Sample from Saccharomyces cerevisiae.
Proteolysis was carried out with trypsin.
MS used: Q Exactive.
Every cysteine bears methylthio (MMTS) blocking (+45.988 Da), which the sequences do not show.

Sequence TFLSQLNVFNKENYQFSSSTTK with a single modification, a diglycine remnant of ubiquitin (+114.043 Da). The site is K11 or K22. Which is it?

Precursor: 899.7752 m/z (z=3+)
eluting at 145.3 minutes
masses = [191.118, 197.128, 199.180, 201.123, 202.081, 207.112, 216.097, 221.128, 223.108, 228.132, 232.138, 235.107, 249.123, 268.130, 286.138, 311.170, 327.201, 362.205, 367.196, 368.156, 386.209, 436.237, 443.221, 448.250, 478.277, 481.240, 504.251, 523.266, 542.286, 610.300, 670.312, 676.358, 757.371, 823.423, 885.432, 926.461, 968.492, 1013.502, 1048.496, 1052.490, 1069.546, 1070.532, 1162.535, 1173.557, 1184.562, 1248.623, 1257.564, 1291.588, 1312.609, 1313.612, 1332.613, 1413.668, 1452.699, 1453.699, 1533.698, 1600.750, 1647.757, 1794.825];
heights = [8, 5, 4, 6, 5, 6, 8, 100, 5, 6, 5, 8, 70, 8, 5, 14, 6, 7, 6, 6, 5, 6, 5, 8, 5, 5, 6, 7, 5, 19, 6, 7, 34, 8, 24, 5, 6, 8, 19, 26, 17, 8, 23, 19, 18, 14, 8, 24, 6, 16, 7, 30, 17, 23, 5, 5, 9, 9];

K11, not K22, is consistent with y7 at 757.371, y8 at 885.432 and y11 at 1291.588. The modification is located at K11, i.e. TFLSQLNVFNK[+114.0429]ENYQFSSSTTK.

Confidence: good, 85%
Annotation: y4 at 436.237; y5 at 523.266; y6 at 610.300; y7 at 757.371; y8 at 885.432; y8^2 at 443.221; y9 at 1048.496; y10 at 1162.535; y11 at 1291.588; y12 at 1533.698; y13 at 1647.757; y14 at 1794.825; b2 at 249.123; b3 at 362.205; y17-NH3^2 at 1052.490; a2 at 221.128; int. LS at 201.123; int. FS-CO at 207.112; int. SQ at 216.097; int. LN at 228.132; int. FS at 235.107; int. LNV at 327.201